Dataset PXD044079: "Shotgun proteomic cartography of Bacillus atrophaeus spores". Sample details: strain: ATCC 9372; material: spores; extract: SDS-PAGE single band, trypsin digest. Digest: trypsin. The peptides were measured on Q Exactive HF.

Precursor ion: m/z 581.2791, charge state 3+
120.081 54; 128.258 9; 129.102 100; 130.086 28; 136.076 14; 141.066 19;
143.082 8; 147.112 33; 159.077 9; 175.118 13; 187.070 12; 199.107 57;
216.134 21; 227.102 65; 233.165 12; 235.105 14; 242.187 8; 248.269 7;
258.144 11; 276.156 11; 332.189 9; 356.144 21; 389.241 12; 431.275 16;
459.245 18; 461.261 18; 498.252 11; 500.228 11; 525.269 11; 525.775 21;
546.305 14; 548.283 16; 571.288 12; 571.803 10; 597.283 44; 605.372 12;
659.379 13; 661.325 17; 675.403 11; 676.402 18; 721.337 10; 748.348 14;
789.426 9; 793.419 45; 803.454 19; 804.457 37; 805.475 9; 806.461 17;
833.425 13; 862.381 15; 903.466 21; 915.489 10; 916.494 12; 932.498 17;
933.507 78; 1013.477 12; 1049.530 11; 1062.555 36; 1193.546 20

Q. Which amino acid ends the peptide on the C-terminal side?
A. K, lysine.

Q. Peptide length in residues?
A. Peptide length = 15 residues.

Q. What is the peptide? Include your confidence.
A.
1) ADFSKPPHNSYTSYK	99%

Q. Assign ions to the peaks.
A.
| m/z | ion |
|---|---|
| 120.081 | imm(F) |
| 129.102 | y1-H2O |
| 130.086 | y1-NH3 |
| 136.076 | imm(Y) |
| 147.112 | y1 |
| 159.077 | a2 |
| 187.070 | b2 |
| 199.107 | y3²⁺ |
| 498.252 | y4 |
| 500.228 | y8²⁺ |
| 597.283 | y10²⁺ |
| 661.325 | y5 |
| 748.348 | y6 |
| 862.381 | y7 |
| 1193.546 | y10 |

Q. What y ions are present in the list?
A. y1, y3, y4, y5, y6, y7, y8 and y10.

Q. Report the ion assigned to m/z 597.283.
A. You are looking at y10²⁺ at m/z 597.283, which corresponds to the last 10 residues (PPHNSYTSYK), charge 2+.

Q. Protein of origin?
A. Lipoprotein (BATR1942_00815, A0ABM5LTM9), residues 153 to 167.